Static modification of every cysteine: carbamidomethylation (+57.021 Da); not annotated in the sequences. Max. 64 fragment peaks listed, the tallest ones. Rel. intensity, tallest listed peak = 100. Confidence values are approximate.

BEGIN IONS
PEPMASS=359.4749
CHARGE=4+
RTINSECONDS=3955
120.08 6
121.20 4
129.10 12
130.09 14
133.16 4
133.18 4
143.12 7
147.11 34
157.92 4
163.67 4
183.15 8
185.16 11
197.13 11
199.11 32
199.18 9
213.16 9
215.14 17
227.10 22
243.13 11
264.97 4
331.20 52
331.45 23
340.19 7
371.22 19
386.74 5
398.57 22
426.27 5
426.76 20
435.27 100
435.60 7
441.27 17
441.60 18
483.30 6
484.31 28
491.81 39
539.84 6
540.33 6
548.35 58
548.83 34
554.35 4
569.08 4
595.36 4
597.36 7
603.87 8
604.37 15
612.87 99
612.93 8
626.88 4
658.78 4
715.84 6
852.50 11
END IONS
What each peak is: {"y1": 147.11, "y6²⁺": 386.74, "y7²⁺": 435.27, "y8²⁺": 491.81, "y9²⁺": 548.35, "y10²⁺": 612.87, "y11³⁺": 441.27, "y11⁴⁺": 331.20, "b3": 340.19, "y1-H2O": 129.10, "y1-NH3": 130.09, "y7-NH3": 852.50, "y7-H2O²⁺": 426.27, "y7-NH3²⁺": 426.76, "y8-NH3²⁺": 483.30, "y9-NH3²⁺": 539.84, "y10-H2O²⁺": 603.87, "y10-NH3²⁺": 604.37, "a2": 183.15, "int. PE-CO": 199.11, "int. EI-CO": 215.14, "int. PE": 227.10, "int. EI": 243.13, "y11⁴⁺ isotope": 331.45, "y11³⁺ isotope": 441.60}
Proposed peptides:
* LPEIIPRIAREK, 0.99
Calculated monoisotopic mass: 1433.8718 Da
Mass error: -0.9 ppm
Intensity explained: 73%
Backbone bonds with an ion: 7 of 11
From protein: Kinesin-like protein KIF20B isoform X1 (LOC113499871, A0A7E5W7P1)
Protein positions: 976-987
Organism: Trichoplusia ni
Precursor neutral mass: 1433.870 Da
Order not fixed by the main ion series: R7-E11

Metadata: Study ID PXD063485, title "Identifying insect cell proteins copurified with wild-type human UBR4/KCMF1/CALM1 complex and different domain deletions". Biological source: Trichoplusia ni. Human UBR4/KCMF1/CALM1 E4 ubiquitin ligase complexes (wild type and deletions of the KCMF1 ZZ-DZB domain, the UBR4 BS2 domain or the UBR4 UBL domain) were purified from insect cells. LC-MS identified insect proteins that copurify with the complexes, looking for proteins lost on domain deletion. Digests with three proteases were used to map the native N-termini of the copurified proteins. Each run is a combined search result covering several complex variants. The sample: strain: High Five cells; material: purified recombinant human UBR4/KCMF1/CALM1 complex with copurified insect proteins; extract: HisTrap affinity and size-exclusion purification. Digestion of the proteins employed trypsin. Instrument: Orbitrap Exploris 480 (fragmentation by HCD).